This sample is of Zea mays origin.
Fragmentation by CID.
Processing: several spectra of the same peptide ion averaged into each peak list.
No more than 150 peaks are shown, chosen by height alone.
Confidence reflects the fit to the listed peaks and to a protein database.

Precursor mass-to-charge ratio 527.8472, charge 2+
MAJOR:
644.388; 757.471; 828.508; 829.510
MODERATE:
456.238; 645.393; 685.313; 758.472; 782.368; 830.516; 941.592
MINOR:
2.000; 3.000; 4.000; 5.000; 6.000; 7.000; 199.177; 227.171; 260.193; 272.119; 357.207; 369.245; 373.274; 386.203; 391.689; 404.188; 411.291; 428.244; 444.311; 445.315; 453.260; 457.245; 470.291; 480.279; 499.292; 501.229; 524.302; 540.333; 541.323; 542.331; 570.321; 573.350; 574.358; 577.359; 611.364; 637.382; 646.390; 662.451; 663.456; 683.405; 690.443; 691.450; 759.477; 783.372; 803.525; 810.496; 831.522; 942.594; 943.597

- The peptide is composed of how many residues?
  The peptide is 10 residues long.

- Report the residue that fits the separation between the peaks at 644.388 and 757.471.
  For a gap of 113.083, the match is leucine or isoleucine (L/I), with residue mass 113.084.

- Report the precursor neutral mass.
  (m/z − 1.00728) × 2 = 1053.680 Da.

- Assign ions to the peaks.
  260.193 [y2 +LK]; 373.274 [y3 +L]; 444.311 [y4 +A]; 573.350 [y5 +E]; 644.388 [y6 +A]; 757.471 [y7 +L]; 828.508 [y8 +A]; 941.592 [y9 +L]; 227.171 [b2 +LL]; 411.291 [b4 +AL]; 611.364 [b6 +AE]; 810.496 [y8-H2O]; 199.177 [a2]; 272.119 [int. AEA]; 369.245 [int. LALA]; 445.315 [y4 isotope]; 574.358 [y5 isotope]; 645.393 [y6 isotope]; 646.390 [y6 2nd isotope]; 758.472 [y7 isotope]; 759.477 [y7 2nd isotope]; 829.510 [y8 isotope]; 830.516 [y8 2nd isotope]; 831.522 [y8 3rd isotope]; 942.594 [y9 isotope]; 943.597 [y9 2nd isotope]

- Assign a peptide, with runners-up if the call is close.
  LLALAEALLK - 99%

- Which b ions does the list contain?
  b2, b4 and b6.

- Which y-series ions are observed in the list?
  y2, y3, y4, y5, y6, y7, y8 and y9.

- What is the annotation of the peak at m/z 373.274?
  At m/z 373.274 the ion is y3, which denotes the last 3 residues (LLK), charge 1+.